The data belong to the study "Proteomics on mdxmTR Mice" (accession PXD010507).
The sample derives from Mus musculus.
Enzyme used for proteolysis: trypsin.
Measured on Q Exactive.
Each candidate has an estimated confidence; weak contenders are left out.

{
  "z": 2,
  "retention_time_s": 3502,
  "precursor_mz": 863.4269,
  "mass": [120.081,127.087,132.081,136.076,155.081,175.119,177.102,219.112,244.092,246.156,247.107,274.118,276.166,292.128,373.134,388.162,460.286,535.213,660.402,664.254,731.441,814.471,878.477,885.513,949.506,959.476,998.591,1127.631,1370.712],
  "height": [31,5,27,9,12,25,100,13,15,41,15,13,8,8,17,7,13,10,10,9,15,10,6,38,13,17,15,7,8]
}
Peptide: (cam)-FSNEEIAM(ox)ATVTALR [75%]
Measured neutral mass: 1724.839 Da
Fragment annotation: 175.119 y1 +R | 460.286 y4 +TAL | 660.402 y6 +TV | 731.441 y7 +A | 878.477 y8 +M(ox) | 949.506 y9 +A | 292.128 b2 +(cam)-FS | 535.213 b4 +NE | 664.254 b5 +E | 814.471 y8-CH4SO | 885.513 y9-CH4SO | 998.591 y10-CH4SO | 274.118 b2-H2O | 388.162 b3-H2O | 177.102 a1 | 244.092 int. NE | 373.134 int. NEE | 120.081 Imm-F